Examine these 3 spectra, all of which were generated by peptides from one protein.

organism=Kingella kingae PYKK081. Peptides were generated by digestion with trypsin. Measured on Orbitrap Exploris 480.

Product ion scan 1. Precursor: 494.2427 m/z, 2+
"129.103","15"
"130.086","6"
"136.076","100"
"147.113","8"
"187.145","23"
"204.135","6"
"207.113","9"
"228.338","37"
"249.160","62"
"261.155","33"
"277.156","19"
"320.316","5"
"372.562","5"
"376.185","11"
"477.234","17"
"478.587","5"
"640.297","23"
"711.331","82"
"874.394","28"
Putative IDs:
1) LYAYTDGGK - 0.99
Identified fragments: 129.103: y(1)-H2O+, 130.086: y(1)-NH3+, 136.076: immonium Y, 147.113: y(1)+, 204.135: y(2)+, 249.160: a(2)+, 261.155: y(3)+, 277.156: b(2)+, 376.185: y(4)+, 477.234: y(5)+, 640.297: y(6)+, 711.331: y(7)+, 874.394: y(8)+

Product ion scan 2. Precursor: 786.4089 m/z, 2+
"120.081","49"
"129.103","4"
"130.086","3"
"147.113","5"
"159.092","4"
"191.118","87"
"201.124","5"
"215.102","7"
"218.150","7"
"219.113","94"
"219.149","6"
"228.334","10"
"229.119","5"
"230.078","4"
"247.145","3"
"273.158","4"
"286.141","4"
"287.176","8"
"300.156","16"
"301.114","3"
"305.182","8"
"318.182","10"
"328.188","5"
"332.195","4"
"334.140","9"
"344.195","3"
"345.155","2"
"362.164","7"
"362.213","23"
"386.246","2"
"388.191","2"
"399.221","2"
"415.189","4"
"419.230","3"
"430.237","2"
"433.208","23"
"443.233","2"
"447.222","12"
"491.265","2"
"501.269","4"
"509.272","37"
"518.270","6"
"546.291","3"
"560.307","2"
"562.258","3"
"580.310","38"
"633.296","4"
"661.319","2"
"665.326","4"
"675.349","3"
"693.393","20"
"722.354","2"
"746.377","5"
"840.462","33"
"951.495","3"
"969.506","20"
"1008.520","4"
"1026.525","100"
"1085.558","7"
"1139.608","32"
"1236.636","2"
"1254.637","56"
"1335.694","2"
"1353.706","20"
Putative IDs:
1) AFVDLGEFLAFGSAK - 0.99
Identified fragments: 120.081: immonium F, 129.103: y(1)-H2O+, 130.086: y(1)-NH3+, 147.113: y(1)+, 191.118: a(2)+, 201.124: y(2)-NH3+, 215.102: internal VD, 218.150: y(2)+, 219.113: b(2)+, 219.149: internal FV-CO, 229.119: internal DL, 247.145: internal FV, 286.141: internal DLG, 300.156: internal LGE, 305.182: y(3)+, 318.182: b(3)+, 328.188: internal VDL, 332.195: internal FLA, 334.140: internal GEF, 344.195: y(4)-H2O+, 433.208: b(4)+, 447.222: internal LGEF, 491.265: y(5)-H2O+, 509.272: y(5)+, 546.291: b(5)+, 580.310: y(6)+, 693.393: y(7)+, 840.462: y(8)+, 951.495: y(9)-H2O+, 969.506: y(9)+, 1008.520: y(10)-H2O+, 1026.525: y(10)+, 1139.608: y(11)+, 1236.636: y(12)-H2O+, 1254.637: y(12)+, 1335.694: y(13)-H2O+, 1353.706: y(13)+

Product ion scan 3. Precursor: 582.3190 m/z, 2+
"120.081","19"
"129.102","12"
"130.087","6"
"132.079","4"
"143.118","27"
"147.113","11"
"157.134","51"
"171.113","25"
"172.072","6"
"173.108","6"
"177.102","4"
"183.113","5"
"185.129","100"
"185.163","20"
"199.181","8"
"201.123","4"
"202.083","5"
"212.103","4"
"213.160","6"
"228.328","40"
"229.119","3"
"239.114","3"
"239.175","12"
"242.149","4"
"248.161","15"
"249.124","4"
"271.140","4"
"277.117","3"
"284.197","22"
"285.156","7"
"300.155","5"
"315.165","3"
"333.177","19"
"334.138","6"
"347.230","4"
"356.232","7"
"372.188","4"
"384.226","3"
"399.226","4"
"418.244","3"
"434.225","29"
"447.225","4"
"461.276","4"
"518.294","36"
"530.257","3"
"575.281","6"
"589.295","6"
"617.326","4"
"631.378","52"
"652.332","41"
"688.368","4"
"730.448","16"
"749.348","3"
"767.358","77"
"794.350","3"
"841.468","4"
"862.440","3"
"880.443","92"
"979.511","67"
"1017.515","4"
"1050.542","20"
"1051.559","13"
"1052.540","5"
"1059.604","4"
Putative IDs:
1) IAVLDAFTGEK - 0.99
Identified fragments: 120.081: immonium F, 129.102: y(1)-H2O+, 130.087: y(1)-NH3+, 147.113: y(1)+, 157.134: a(2)+, 185.129: b(2)+, 201.123: internal LD-CO, 213.160: internal VL, 229.119: internal LD, 249.124: internal FT, 284.197: b(3)+, 300.155: internal LDA, 315.165: y(3)-H2O+, 333.177: y(3)+, 334.138: internal DAF, 399.226: internal AVLD, 434.225: y(4)+, 447.225: internal LDAF, 652.332: y(6)+, 749.348: y(7)-H2O+, 767.358: y(7)+, 880.443: y(8)+, 979.511: y(9)+, 1050.542: y(10)+
Probably mixed in: VAAGFELSNQVIGNVTK/3 at m/z 582.98, with 171.113: b(2)+, 242.149: b(3)+, 248.161: y(2)+, 347.230: y(3)+, 461.276: y(4)+, 518.294: y(5)+, 575.281: b(6)+, 631.378: y(6)+, 688.368: b(7)+, 730.448: y(7)+

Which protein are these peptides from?
Cyclolysin (cya, A0AAX2J0F3).

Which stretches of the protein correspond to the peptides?
IAVLDAFTGEK (179-189), AFVDLGEFLAFGSAK (268-282), LYAYTDGGK (646-654).

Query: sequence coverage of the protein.
Covered residues: 35/817 (4%).